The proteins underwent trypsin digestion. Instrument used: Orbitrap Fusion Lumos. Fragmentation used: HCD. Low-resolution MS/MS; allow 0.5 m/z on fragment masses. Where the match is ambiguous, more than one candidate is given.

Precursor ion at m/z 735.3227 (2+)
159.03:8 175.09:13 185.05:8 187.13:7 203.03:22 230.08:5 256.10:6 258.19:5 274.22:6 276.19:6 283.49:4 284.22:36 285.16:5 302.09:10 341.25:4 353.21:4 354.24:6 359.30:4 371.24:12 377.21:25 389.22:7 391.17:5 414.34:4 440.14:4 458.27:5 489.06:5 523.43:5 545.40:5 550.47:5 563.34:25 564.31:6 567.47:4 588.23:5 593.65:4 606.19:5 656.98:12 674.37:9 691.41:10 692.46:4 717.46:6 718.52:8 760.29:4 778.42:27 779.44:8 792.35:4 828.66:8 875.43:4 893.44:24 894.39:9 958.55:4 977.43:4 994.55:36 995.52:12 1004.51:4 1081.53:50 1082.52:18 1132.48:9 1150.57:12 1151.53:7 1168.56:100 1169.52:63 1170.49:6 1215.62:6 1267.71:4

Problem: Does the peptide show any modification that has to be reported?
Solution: None to report.

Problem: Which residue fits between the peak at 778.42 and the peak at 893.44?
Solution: A gap of 115.02 fits aspartate (D), residue mass 115.03.

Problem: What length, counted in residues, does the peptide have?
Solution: 13 amino acid residues.

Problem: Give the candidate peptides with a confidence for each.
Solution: DSVSSTDSQWTEK, almost certain

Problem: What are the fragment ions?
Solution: y2 = 276.19, y3 = 377.21, y4 = 563.34, y5 = 691.41, y6 = 778.42, y7 = 893.44, y8 = 994.55, y9 = 1081.53, y10 = 1168.56, y11 = 1267.71, b2 = 203.03, b3 = 302.09, b4 = 389.22, y2-H2O = 258.19, y3-H2O = 359.30, y4-H2O = 545.40, y7-H2O = 875.43, y8-NH3 = 977.43, y10-H2O = 1150.57, b2-H2O = 185.05, b3-H2O = 284.22, b4-H2O = 371.24, b5-H2O = 458.27, a2 = 175.09, a3 = 274.22, y5-NH3 or b7-H2O = 674.37, imm W = 159.03, y4 13C = 564.31, y7 13C = 894.39, y8 13C = 995.52, y9 13C = 1082.52, y10 13C = 1169.52

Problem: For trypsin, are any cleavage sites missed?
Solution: The peptide contains none.